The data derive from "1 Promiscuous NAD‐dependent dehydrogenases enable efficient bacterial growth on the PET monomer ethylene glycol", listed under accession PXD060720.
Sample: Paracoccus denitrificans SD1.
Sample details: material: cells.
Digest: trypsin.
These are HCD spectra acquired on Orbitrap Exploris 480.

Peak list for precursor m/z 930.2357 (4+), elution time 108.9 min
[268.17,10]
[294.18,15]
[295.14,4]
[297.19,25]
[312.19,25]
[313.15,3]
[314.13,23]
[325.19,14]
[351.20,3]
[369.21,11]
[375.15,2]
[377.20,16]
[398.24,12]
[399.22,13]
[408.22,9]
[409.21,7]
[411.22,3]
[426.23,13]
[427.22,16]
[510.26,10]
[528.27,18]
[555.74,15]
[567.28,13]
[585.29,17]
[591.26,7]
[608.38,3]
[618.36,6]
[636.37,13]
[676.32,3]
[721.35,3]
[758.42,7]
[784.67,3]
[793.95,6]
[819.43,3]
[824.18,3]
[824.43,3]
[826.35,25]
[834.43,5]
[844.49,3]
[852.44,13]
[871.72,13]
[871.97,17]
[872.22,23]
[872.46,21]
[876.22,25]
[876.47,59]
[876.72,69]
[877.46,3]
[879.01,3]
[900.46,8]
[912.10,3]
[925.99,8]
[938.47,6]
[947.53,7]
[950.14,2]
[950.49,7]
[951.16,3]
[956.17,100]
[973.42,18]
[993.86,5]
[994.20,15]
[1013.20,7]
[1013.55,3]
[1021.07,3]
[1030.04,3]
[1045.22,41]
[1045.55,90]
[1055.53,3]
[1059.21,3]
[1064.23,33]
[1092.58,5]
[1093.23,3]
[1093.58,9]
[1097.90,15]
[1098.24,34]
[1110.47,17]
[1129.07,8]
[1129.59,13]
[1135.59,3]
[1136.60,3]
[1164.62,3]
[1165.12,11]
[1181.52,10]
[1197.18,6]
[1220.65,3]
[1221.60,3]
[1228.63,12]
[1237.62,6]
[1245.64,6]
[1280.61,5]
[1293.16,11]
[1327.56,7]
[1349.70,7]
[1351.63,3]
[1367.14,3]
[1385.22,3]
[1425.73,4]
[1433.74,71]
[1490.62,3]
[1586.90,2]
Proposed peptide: TDPLTGPGLPALEQAAQAGRPVILAVAHFGNYDAMR - near certain
Calculated monoisotopic mass: 3716.9097 Da; Explained intensity: 73%; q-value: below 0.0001; From protein: Lipid A biosynthesis acyltransferase (Pden_1273, A1B1I4); Location: 105-140; Neutral mass: 3716.914 Da; Order not shown by the fragments: T1-D2, P7-G8, Q17-L24, A25-V26, G30-D33, A34-R36
Ion assignments: 956.17 y27³⁺, 1045.55 y30³⁺ 13C, 1433.74 y27²⁺, 876.72 y34⁴⁺ 13C2, 876.47 y34⁴⁺ 13C, 1045.22 y30³⁺, 1098.24 y32³⁺ 13C, 1064.23 y31³⁺, 312.19 internal-PLT, 876.22 y34⁴⁺, 826.35 y7, 314.13 b3, 973.42 y8, 528.27 b5, 585.29 b6, 1110.47 y9, 377.20 y3, 427.22 b4, 294.18 internal-PLT-H2O, 555.74 y9²⁺, 1097.90 y32³⁺, 325.19 internal-GPGL, 399.22 a4, 852.44 b9, 567.28 b6-H2O, 1228.63 y23²⁺, 369.21 internal-PLTG, 1293.16 y24²⁺, 510.26 b5-H2O, 268.17 internal-PGL, 1181.52 y10, 1093.58 y20²⁺, 925.99 parent-NH3⁴⁺, 1129.07 y21²⁺, 1349.70 y25²⁺, 409.21 b4-H2O, 591.26 y10²⁺, 834.43 b9-H2O, 993.86 y28³⁺, 1351.63 y12, 1385.22 y26²⁺, 819.43 y23³⁺, 1164.62 y22²⁺, 313.15 internal-TGPG, 676.32 y12²⁺, 411.22 internal-PALE, 721.35 b8-H2O, 1135.59 y33³⁺